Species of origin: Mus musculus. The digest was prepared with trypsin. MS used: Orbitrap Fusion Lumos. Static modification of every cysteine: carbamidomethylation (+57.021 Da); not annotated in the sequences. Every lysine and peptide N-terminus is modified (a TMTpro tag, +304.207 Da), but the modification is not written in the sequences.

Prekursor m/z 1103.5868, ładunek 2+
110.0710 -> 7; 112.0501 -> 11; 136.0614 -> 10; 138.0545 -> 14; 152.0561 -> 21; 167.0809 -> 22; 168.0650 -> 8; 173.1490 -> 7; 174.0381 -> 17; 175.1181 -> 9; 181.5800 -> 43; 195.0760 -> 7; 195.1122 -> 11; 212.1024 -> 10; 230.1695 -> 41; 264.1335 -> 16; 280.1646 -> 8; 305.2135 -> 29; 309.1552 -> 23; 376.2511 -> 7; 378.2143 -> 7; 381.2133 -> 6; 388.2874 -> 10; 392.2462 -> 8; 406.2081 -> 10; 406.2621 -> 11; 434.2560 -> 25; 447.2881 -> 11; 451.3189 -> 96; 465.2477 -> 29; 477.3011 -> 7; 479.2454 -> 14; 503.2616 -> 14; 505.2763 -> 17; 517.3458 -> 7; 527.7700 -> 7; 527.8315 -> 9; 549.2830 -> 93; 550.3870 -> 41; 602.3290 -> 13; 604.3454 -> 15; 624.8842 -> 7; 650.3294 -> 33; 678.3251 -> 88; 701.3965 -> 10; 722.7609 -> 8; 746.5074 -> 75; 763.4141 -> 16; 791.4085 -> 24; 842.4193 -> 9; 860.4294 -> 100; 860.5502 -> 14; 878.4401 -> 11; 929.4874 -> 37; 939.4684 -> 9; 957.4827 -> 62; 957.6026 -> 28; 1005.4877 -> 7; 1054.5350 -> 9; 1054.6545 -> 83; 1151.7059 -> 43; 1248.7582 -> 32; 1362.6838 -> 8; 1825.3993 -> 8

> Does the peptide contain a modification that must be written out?
Yes. Modification(s): phosphorylation on S5.

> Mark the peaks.
451.32 y1; 550.39 y2; 746.51 y4; 860.55 y5; 957.60 y6; 1054.65 y7; 527.83 y7^2; 1151.71 y8; 1248.76 y9; 624.88 y9^2; 434.26 b1; 549.28 b2; 678.33 b3; 791.41 b4; 878.44 y13-17^2; 860.43 b5-98; 957.48 b6-98; 1054.54 b7-98; 1362.68 b10-98; 406.26 a1; 650.33 a3; 763.41 a4; 195.11 internal-PP; 212.10 internal-PN; 309.16 internal-PPN; 406.21 internal-PPPN; 503.26 internal-PPPPN; 505.28 internal-PPNPV; 602.33 internal-PPPNPV; 604.35 internal-PPNPVV; 305.21 tag ion

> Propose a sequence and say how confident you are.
{"EDEIS(ph)PPPPNPVVK": 0.99}

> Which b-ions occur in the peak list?
b1, b2, b3 and b4.

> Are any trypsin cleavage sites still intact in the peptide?
Missed sites: 0.

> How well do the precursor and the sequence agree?
Theoretical m/z 1103.5862; mass error +0.5 ppm.